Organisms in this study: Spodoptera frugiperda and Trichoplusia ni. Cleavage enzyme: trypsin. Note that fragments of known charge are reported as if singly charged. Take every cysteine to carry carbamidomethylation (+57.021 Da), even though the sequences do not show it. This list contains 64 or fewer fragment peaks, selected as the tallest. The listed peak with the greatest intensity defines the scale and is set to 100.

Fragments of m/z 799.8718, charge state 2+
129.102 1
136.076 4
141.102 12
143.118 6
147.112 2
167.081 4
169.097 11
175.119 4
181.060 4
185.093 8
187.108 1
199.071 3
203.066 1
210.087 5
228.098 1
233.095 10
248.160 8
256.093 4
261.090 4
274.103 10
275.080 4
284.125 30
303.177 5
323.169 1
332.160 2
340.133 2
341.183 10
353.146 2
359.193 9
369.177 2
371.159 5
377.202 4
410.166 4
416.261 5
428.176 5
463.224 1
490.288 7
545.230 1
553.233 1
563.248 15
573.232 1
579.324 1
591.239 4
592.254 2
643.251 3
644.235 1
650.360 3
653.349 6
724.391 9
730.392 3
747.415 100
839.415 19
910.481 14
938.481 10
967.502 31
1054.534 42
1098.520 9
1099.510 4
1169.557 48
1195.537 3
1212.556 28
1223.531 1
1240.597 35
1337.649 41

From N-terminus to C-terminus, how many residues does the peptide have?
It contains 14 residues.

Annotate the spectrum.
y10 1212.556, y7 839.415, y8 938.481, b3 274.103, y6 724.391, y9 1098.520, y3-H2O 359.193, y2 248.160, y4 490.288, y5 653.349, b3-H2O 256.093, y3 377.202, imm. Y 136.076, y10-NH3 1195.537, b2-H2O 199.071, b6-H2O 643.251, y1 147.112, b4-H2O 369.177, b6-NH3 644.235, y1-H2O 129.102

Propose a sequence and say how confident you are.
1. ESGINCVDAYLETK: 99%

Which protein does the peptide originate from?
Retinal dehydrogenase 1-like (LOC113500921, A0A7E5WB64, Trichoplusia ni), residues 463 to 476.

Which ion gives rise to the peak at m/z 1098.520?
That's y9 at m/z 1098.520, in other words the last 9 residues (CVDAYLETK), charge 1+.